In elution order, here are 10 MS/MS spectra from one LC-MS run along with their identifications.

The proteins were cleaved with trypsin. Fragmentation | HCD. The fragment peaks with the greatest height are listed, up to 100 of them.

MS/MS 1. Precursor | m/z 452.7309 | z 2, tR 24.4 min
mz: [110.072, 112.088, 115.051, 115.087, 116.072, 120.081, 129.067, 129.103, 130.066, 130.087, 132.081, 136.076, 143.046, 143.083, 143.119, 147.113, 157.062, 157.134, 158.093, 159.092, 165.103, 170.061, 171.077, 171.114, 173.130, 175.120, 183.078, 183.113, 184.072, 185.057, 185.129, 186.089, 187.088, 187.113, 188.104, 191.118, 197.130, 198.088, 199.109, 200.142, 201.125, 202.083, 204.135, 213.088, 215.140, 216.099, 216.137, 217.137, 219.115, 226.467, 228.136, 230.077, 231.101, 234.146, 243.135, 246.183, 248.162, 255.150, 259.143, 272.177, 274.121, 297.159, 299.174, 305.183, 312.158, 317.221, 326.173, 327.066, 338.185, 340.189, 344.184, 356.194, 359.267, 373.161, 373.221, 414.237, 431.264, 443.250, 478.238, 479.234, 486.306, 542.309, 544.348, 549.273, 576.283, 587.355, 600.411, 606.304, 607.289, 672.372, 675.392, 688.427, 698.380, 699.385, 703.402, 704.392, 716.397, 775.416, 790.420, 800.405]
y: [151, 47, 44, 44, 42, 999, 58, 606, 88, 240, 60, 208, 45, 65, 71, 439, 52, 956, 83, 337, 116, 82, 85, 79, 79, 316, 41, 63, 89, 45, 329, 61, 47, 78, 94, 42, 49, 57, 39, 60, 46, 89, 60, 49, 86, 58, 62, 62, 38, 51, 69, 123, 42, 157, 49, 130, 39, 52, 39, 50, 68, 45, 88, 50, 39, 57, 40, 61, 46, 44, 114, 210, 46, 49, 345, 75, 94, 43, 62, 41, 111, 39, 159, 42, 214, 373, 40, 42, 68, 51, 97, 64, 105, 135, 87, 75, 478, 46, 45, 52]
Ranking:
1) NDMLNAVK	0.90
Peaks accounted for:
y1+ +K 147.11
y2+ +V 246.18
y3+ +A 317.22
y4+ +N 431.26
y4++ 216.14
y5+ +L 544.35
y6+ +M 675.39
y7+ +D 790.42
b2+ +ND 230.08
y1-H2O+ 129.10
y1-NH3+ 130.09
y4-NH3+ 414.24
a2+ 202.08

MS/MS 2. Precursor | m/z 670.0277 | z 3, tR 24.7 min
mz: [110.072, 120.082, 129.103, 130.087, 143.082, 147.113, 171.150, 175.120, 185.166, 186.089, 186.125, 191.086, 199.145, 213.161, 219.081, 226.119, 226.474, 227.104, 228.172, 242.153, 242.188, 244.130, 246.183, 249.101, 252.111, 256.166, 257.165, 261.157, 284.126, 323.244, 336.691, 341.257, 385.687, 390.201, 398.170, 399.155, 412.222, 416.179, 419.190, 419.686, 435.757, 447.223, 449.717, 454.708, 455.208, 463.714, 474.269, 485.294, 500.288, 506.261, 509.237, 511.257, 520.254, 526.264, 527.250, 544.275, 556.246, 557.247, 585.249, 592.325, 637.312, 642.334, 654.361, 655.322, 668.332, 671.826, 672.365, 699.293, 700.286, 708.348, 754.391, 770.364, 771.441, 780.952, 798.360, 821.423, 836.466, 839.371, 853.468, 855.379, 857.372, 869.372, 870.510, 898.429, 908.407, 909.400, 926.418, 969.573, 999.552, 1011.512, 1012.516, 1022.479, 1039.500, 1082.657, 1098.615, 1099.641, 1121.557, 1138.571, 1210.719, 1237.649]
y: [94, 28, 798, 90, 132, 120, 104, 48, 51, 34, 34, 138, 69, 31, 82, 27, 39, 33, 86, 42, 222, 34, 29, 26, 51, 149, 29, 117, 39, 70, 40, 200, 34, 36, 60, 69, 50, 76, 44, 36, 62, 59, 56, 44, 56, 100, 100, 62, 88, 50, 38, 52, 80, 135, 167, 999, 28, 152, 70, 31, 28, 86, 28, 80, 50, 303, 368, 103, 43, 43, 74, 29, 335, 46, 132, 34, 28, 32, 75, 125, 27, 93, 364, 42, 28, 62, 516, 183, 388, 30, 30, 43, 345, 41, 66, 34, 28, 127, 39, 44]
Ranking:
1) SMTQHNVGALVVVKPGENK	0.99
Peaks accounted for:
y1+ +K 147.11
y2+ +N 261.16
y3+ +E 390.20
y4+ +G 447.22
y5+ +P 544.28
y6+ +K 672.37
y6++ 336.69
y7+ +V 771.44
y8+ +V 870.51
y8++ 435.76
y9+ +V 969.57
y9++ 485.29
y10+ +L 1082.66
y12+ +GA 1210.72
y15++ +HNV 780.95
b2+ +SM 219.08
b5+ +TQH 585.25
b6+ +N 699.29
b7+ +V 798.36
b8+ +G 855.38
b9+ +A 926.42
b9++ 463.71
b10+ +L 1039.50
b10++ 520.25
b11+ +V 1138.57
b12+ +V 1237.65
y1-H2O+ 129.10
y1-NH3+ 130.09
y2-NH3+ 244.13
y5-H2O+ 526.26
y5-NH3+ 527.25
y6-H2O+ 654.36
y8-NH3+ 853.47
y16-NH3++ 836.47
b5-H2O++ 284.13
b8-H2O++ 419.19
b8-NH3++ 419.69
b9-H2O+ 908.41
b9-NH3+ 909.40
b9-H2O++ 454.71
b10-NH3+ 1022.48
b10-H2O++ 511.26
b11-NH3+ 1121.56
a2+ 191.09
a7+ 770.36
a9+ 898.43
a10+ 1011.51
int. VV-CO 171.15
int. LV-CO 185.17
int. VV 199.15
int. LV 213.16
int. VK 228.17
int. GAL 242.15
int. HN 252.11
int. PGEN 398.17
int. KPGE 412.22
imm H 110.07
a10+ isotope 1012.52

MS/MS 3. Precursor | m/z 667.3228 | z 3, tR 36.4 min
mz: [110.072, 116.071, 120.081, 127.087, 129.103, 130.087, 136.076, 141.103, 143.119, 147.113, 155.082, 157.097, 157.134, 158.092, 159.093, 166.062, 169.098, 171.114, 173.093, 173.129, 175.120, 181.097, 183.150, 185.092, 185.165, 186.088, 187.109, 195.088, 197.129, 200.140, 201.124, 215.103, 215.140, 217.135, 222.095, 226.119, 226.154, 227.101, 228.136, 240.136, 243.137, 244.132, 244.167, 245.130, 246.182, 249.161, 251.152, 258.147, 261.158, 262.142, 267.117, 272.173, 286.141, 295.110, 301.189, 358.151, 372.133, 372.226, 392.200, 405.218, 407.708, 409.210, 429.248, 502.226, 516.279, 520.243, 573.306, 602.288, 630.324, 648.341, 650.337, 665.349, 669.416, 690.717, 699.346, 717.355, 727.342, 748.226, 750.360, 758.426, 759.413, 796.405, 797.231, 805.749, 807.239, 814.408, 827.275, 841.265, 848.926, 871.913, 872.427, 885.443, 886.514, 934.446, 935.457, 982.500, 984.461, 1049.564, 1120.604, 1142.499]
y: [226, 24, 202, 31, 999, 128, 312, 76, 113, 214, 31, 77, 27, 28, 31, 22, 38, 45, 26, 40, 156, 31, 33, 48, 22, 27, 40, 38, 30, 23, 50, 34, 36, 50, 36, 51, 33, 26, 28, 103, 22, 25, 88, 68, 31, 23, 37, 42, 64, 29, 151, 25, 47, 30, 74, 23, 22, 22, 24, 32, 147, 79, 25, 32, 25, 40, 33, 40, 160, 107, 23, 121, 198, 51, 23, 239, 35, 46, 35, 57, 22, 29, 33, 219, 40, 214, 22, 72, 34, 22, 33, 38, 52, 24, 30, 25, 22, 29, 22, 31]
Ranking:
1) KEPFFYGHDNYDQLVK	0.90
Peaks accounted for:
y1+ +K 147.11
y2+ +V 246.18
y4++ +QL 244.17
y14++ 871.91
b2+ +KE 258.15
y1-H2O+ 129.10
y1-NH3+ 130.09
b2-H2O+ 240.14
b3-H2O++ 169.10
int. YGH 358.15
int. PFF 392.20
int. YDQL 520.24
imm H 110.07
imm F 120.08
imm Y 136.08

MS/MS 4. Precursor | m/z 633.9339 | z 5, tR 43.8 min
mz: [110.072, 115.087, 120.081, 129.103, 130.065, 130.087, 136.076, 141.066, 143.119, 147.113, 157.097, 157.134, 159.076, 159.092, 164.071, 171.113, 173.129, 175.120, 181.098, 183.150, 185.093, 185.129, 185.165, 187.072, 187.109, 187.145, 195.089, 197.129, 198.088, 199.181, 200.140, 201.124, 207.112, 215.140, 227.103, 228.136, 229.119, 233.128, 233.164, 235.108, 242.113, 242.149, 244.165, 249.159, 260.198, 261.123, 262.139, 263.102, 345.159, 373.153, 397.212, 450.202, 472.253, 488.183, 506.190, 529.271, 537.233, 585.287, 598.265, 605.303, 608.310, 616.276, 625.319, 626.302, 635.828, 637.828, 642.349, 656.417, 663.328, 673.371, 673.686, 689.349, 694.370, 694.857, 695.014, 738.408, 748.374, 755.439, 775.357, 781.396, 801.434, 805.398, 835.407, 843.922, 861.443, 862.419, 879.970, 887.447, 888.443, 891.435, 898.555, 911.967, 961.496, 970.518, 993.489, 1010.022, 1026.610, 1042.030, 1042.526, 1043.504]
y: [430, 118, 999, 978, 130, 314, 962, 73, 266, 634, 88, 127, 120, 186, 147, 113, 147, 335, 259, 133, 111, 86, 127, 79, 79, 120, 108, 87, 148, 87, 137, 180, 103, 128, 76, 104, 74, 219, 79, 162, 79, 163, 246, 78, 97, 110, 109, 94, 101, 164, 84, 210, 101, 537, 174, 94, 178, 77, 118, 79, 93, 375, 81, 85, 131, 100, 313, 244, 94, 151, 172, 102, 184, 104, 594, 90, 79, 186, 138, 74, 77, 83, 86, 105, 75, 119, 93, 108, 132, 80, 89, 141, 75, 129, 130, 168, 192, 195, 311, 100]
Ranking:
1) KAEEALLASGLPYTIVRPGGM(ox)ERPTDSYK	0.90
Peaks accounted for:
y1+ +K 147.11
y3+ +SY 397.21
y15++ 861.44
y16++ +T 911.97
y16+++ 608.31
y17++ +Y 993.49
y18++ +P 1042.03
y18+++ 695.01
b2+ +KA 200.14
b5+ +EEA 529.27
b6+ +L 642.35
b7+ +L 755.44
b10+ +ASG 970.52
y1-H2O+ 129.10
y1-NH3+ 130.09
y16-CH4SO++ 879.97
y17-CH4SO++ 961.50
y18-CH4SO++ 1010.02
b6-NH3+ 625.32
b7-NH3+ 738.41
int. PGGM(ox)E 488.18
imm Y 136.08
y18++ isotope 1042.53

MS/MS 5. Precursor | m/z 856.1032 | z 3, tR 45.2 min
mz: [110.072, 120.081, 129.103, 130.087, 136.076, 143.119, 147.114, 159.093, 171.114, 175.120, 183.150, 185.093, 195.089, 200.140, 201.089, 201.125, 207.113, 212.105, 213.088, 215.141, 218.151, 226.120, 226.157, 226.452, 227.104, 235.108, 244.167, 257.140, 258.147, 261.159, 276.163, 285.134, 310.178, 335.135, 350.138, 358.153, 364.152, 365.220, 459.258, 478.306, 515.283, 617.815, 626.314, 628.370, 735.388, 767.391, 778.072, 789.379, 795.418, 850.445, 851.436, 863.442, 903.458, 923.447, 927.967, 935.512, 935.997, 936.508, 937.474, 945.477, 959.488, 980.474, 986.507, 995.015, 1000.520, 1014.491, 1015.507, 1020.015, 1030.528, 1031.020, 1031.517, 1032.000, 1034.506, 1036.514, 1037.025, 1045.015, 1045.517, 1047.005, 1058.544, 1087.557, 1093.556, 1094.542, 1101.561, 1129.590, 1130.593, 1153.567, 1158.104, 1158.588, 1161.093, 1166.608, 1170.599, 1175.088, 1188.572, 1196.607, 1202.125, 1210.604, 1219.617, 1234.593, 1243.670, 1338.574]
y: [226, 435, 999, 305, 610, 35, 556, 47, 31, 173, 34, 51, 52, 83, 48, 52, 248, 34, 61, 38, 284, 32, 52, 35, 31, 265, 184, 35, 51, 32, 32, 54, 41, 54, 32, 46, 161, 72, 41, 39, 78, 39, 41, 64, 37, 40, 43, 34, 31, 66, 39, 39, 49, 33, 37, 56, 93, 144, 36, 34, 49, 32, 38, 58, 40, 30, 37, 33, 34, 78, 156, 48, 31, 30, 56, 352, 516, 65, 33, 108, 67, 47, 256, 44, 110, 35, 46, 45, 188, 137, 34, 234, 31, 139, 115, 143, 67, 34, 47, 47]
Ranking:
1) YAELTAAEQRPFRPEEAELFAK	0.99
Peaks accounted for:
y1+ +K 147.11
y2+ +A 218.15
y3+ +F 365.22
y4+ +L 478.31
y13++ 795.42
y16++ +AEQ 959.49
y17++ +A 995.02
y20++ +ELT 1166.61
y20+++ 778.07
y21++ +A 1202.13
b2+ +YA 235.11
b3+ +E 364.15
b13++ 767.39
b17++ 980.47
b18++ +E 1045.02
b19++ +L 1101.56
b20++ +F 1175.09
b21++ +A 1210.60
y1-H2O+ 129.10
y1-NH3+ 130.09
y2-H2O+ 200.14
y2-NH3+ 201.13
y9-H2O+ 1015.51
y14-H2O++ 850.45
y17-NH3++ 986.51
y18-NH3++ 1037.03
y19-NH3++ 1093.56
y20-NH3++ 1158.10
a2+ 207.11
int. AE 201.09
int. LT 215.14
int. PE 227.10
int. LF 261.16
imm F 120.08
imm Y 136.08
b18++ isotope 1045.52

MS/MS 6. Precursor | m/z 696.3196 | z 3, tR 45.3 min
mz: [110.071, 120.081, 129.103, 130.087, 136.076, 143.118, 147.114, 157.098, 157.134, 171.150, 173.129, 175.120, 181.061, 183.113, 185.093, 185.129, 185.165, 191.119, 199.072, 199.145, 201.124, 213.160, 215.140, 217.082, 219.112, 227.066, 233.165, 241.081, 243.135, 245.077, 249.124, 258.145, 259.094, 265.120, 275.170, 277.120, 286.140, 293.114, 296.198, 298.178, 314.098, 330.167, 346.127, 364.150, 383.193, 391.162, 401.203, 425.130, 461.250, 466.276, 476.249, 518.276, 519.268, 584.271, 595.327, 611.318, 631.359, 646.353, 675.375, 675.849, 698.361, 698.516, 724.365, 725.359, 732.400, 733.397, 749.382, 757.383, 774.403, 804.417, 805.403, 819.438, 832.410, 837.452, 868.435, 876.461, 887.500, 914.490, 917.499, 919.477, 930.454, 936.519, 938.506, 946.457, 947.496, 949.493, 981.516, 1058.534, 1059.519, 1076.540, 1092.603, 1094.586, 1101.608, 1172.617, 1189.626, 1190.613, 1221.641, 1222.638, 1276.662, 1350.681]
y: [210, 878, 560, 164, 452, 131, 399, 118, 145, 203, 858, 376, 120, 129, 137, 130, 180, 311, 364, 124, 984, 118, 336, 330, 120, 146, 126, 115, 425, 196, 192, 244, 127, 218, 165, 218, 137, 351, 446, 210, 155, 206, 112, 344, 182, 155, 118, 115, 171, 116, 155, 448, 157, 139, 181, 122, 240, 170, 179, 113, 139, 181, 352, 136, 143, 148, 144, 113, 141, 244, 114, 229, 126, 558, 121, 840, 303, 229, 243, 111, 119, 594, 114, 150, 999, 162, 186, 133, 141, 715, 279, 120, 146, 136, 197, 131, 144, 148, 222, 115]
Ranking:
1) EDSEEFEEGVVLEEYRK	0.99
Peaks accounted for:
y1+ +K 147.11
y3+ +YR 466.28
y4+ +E 595.33
y5+ +E 724.37
y6+ +L 837.45
y7+ +V 936.52
y9+ +GV 1092.60
y10+ +E 1221.64
y10++ 611.32
y11+ +E 1350.68
y11++ 675.85
y12++ +F 749.38
b2+ +ED 245.08
y1-H2O+ 129.10
y1-NH3+ 130.09
y6-H2O+ 819.44
y7-NH3+ 919.48
y13-NH3++ 805.40
b2-H2O+ 227.07
b3-H2O+ 314.10
a2+ 217.08
int. EGV 286.14
int. SEE 346.13
imm F 120.08
imm Y 136.08
y10+ isotope 1222.64
Probably co-isolated: ISIEAGSTLGWQK (2+, m/z 695.37): b2+ 201.12, y2+ 275.17, y3+ 461.25, y4+ 518.28, y5+ 631.36, y6+ 732.40, y8+ 876.46, y9+ 947.50, y10+ 1076.54, y11+ 1189.63, y12+ 1276.66

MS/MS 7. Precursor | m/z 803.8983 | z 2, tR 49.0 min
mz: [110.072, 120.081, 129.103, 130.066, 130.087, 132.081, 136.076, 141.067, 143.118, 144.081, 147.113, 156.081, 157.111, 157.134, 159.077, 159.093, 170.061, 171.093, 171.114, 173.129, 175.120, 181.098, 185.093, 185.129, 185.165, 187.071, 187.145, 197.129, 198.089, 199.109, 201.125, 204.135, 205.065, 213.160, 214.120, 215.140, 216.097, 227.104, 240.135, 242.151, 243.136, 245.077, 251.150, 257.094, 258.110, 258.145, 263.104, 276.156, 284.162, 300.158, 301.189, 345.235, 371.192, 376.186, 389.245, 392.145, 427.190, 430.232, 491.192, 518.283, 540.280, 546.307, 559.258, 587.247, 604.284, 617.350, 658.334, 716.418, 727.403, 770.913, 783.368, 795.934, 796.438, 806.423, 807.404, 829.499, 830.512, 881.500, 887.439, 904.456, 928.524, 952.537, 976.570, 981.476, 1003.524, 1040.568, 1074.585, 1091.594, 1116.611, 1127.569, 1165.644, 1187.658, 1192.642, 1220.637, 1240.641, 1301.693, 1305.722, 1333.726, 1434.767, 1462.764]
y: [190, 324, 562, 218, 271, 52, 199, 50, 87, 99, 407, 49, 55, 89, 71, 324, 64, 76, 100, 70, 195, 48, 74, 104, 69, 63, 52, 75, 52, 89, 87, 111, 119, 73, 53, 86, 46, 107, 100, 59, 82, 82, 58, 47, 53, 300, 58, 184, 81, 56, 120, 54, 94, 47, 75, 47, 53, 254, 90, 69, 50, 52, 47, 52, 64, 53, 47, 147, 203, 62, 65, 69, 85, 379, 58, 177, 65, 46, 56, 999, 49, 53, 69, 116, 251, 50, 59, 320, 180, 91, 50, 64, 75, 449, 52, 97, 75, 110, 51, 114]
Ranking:
1) M(ox)GTNALVPGFEEGIR	0.99
Peaks accounted for:
y1+ +R 175.12
y7+ 807.40
y8+ +P 904.46
y9+ +V 1003.52
y10+ +L 1116.61
y11+ +A 1187.66
y12+ +N 1301.69
b2+ +M(ox)G 205.07
b5+ +TNA 491.19
b6+ +L 604.28
y1-H2O+ 157.11
y8-NH3+ 887.44
b2-CH4SO+ 141.07
b6-CH4SO+ 540.28
b6-NH3+ 587.25
b8-NH3+ 783.37
int. EGI 300.16
imm F 120.08

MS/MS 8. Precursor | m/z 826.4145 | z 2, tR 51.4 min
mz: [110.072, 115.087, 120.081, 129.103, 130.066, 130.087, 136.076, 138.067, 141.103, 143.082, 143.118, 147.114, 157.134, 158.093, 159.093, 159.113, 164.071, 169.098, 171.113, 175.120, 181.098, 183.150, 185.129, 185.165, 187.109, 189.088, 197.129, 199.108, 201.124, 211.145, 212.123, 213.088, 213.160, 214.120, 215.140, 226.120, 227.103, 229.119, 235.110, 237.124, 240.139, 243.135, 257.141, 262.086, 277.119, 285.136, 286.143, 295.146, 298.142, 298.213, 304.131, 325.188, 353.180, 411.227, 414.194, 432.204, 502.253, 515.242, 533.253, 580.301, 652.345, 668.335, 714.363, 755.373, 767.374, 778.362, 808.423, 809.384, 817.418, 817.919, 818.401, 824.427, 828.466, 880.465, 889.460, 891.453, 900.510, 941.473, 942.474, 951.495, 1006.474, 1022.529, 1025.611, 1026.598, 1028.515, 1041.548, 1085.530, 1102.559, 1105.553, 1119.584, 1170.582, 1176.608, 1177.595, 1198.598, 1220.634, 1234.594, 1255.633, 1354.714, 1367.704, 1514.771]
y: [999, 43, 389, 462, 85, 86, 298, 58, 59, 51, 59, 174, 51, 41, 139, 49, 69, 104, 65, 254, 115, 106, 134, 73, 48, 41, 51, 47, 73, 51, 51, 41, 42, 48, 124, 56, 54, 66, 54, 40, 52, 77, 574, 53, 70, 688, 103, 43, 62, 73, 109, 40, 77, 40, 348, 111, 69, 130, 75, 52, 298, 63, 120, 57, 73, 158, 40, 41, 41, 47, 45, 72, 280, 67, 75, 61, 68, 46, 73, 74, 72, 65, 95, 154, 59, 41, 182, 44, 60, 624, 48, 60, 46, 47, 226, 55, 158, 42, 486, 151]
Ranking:
1) HFFTPAAIDYLNSR	0.99
Peaks accounted for:
y1+ +R 175.12
y5+ 652.35
y6+ +D 767.37
y8+ +AI 951.50
y9+ +A 1022.53
y10+ +P 1119.58
y11+ +T 1220.63
y12+ +F 1367.70
y13+ +F 1514.77
b2+ +HF 285.14
b3+ +F 432.20
b4+ +T 533.25
y1-NH3+ 158.09
y10-NH3+ 1102.56
b3-H2O+ 414.19
b4-H2O+ 515.24
a2+ 257.14
precursor-H2O++ 817.42
int. AA-CO 115.09
int. PA-CO 141.10
int. AA 143.08
int. AI-CO 157.13
int. PA 169.10
int. TP-CO 171.11
int. TP-H2O 181.10
int. AI 185.13
int. TP 199.11
int. ID-CO 201.12
int. ID 229.12
int. FF 295.15
imm H 110.07
imm F 120.08
imm Y 136.08
precursor-H2O++ isotope 817.92

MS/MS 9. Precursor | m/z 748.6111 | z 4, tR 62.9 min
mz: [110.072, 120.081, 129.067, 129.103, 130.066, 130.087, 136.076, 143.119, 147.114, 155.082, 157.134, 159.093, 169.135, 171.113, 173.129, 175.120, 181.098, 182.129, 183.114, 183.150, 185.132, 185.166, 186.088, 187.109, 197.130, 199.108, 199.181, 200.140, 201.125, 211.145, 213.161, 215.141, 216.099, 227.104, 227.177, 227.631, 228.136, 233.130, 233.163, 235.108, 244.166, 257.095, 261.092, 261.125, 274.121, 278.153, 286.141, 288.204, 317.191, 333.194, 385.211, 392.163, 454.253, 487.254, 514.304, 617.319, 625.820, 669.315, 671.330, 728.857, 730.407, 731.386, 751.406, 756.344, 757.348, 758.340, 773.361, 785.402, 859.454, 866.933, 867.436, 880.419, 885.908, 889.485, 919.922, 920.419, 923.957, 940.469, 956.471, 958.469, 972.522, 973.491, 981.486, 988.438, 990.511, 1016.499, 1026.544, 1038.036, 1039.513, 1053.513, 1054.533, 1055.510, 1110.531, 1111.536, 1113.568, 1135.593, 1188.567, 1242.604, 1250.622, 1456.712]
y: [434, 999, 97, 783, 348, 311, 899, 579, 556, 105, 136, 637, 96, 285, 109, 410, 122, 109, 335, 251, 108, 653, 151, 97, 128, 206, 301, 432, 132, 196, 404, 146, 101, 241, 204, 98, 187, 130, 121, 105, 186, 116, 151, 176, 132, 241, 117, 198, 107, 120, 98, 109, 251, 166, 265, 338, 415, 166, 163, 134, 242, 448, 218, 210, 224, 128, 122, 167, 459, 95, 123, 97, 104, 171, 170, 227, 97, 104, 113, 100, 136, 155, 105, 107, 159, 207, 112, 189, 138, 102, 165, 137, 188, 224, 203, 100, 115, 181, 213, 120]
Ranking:
1) QVMEQDWSWNRPALDYLELYHAAR	0.99
Peaks accounted for:
y1+ +R 175.12
y3+ +AA 317.19
y4+ +H 454.25
y4++ 227.63
y5+ +Y 617.32
y6+ +L 730.41
y7+ +E 859.45
y8+ +L 972.52
y9+ +Y 1135.59
y10+ +D 1250.62
y10++ 625.82
y17++ 1038.04
y19++ +DW 1188.57
b2+ +QV 228.14
b15-H2O++ 919.92
b15-NH3++ 920.42
a2+ 200.14
imm H 110.07
imm Y 136.08
imm W 159.09

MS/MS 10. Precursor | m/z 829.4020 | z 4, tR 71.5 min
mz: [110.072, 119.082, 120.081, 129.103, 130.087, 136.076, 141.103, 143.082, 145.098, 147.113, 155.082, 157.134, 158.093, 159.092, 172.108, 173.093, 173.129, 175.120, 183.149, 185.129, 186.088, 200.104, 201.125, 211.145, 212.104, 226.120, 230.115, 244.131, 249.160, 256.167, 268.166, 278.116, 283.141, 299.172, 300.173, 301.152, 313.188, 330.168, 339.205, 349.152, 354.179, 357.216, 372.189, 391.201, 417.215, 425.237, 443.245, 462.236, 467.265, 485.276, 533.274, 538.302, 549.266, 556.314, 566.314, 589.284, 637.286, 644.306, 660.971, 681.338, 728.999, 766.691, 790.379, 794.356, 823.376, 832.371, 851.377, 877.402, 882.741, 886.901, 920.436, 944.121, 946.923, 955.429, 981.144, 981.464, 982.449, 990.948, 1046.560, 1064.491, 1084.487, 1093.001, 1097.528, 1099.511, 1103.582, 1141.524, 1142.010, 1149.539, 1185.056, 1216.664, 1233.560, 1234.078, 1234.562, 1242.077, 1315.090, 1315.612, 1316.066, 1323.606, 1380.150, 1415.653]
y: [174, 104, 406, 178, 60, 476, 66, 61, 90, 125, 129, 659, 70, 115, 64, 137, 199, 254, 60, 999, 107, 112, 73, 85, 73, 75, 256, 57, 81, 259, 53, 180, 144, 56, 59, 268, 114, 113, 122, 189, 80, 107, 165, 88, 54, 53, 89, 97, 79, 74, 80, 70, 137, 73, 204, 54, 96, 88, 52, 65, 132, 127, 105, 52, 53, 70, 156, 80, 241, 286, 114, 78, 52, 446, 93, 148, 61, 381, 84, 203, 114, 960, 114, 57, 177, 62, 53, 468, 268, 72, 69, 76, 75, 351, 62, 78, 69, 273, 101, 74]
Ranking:
1) LAATQALYNALGFAHANFNNDMERDFIMR	0.99
Peaks accounted for:
y1+ +R 175.12
y4+ +FIM 566.31
y5+ +D 681.34
y8+ +MER 1097.53
y8++ 549.27
y12++ 794.36
y13++ +N 851.38
y14++ +A 886.90
y15++ +H 955.43
y15+++ 637.29
y16++ +A 990.95
y16+++ 660.97
y17++ +F 1064.49
y18++ +G 1093.00
y18+++ 729.00
y19++ +L 1149.54
y19+++ 766.69
y20++ +A 1185.06
y20+++ 790.38
y21++ +N 1242.08
y22++ +Y 1323.61
y22+++ 882.74
y23++ +L 1380.15
y23+++ 920.44
y24++ +A 1415.65
y24+++ 944.12
b2+ +LA 185.13
b3+ +A 256.17
b4+ +T 357.22
b5+ +Q 485.28
b6+ +A 556.31
y1-NH3+ 158.09
y15-NH3++ 946.92
y18-NH3++ 1084.49
y21-NH3++ 1233.56
y22-NH3++ 1315.09
b4-H2O+ 339.21
b5-H2O+ 467.27
b6-H2O+ 538.30
a2+ 157.13
int. AA 143.08
int. AT-CO 145.10
int. AT-H2O 155.08
int. QA-CO 172.11
int. AT 173.09
int. NA 186.09
int. QA 200.10
int. TQ-H2O 212.10
int. AAT-H2O 226.12
int. TQ 230.12
int. AAT 244.13
int. YN 278.12
int. ATQ-H2O 283.14
int. NAL 299.17
int. ATQ 301.15
int. QAL 313.19
int. YNA 349.15
int. AATQ 372.19
int. LYN 391.20
int. ALYN 462.24
imm H 110.07
imm F 120.08
imm Y 136.08